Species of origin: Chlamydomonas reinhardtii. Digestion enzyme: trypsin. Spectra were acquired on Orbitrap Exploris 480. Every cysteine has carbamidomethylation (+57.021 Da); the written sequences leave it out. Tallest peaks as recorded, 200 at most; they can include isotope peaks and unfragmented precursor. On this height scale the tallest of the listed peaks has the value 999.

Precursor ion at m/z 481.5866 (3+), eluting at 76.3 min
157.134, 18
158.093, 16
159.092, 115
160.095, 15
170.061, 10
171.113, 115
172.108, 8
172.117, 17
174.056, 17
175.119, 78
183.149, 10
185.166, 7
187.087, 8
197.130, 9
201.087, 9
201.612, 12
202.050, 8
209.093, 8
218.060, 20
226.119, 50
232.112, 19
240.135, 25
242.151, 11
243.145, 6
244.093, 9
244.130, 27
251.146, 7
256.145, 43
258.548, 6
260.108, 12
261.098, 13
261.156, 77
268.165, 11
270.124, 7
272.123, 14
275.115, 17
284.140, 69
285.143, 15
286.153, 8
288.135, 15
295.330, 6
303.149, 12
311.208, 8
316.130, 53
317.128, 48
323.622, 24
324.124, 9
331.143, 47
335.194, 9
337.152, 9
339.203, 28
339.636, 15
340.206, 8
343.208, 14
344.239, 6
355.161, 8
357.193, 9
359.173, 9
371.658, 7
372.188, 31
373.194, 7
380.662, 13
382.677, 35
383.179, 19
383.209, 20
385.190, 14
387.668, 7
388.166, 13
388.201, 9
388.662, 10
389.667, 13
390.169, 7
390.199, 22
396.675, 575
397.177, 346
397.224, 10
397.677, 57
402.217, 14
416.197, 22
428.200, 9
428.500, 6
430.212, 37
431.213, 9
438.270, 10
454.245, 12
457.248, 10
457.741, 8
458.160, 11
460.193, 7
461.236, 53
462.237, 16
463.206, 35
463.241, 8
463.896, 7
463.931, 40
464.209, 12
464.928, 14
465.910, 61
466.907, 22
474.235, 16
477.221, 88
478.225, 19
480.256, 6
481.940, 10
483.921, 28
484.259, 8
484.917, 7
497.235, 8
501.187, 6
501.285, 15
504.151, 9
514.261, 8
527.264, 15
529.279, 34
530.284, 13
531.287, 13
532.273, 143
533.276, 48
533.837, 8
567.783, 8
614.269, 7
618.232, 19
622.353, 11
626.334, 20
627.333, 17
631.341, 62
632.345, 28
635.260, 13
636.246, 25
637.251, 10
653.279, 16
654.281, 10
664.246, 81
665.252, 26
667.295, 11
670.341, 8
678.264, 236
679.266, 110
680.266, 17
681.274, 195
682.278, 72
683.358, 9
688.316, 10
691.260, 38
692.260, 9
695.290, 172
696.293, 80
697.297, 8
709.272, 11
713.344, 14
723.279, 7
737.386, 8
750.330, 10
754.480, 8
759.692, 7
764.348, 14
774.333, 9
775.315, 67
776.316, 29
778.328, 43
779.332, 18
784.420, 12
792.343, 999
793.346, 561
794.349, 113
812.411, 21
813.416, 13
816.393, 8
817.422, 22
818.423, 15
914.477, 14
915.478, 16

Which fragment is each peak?
y2+ (261.156) | y3+ (390.199) | y4+ (461.236) | y5+ (532.273) | y6+ (631.341) | y7+ (817.422) | y8+ (914.477) | y8++ (457.741) | b2+ (171.113) | b3+ (331.143) | b4+ (430.212) | b5+ (529.279) | b6+ (626.334) | b7+ (812.411) | y2-H2O+ (243.145) | y2-NH3+ (244.130) | y3-H2O+ (372.188) | y3-NH3++ (187.087) | y5-H2O+ (514.261) | a3+ (303.149) | a4+ (402.217) | a5+ (501.285) | a7+ (784.420) | imm W (159.092) | imm W isotope (160.095) | b2+ isotope (172.117) | y3-H2O+ isotope (373.194) | b4+ isotope (431.213) | y4+ isotope (462.237) | y4+ 2nd isotope (463.241) | b5+ isotope (530.284) | y5+ isotope (533.276) | y6+ isotope (632.345) | b7+ isotope (813.416) | y7+ isotope (818.423)

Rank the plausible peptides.
LGCVVPWVAAENK (confidence 99%)

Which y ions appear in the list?
y2, y3, y4, y5, y6, y7 and y8.

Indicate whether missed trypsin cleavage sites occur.
It has none.

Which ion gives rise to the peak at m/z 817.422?
That's y7+ at m/z 817.422, in other words the last 7 residues (WVAAENK), charge 1+.

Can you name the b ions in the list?
b2, b3, b4, b5, b6 and b7.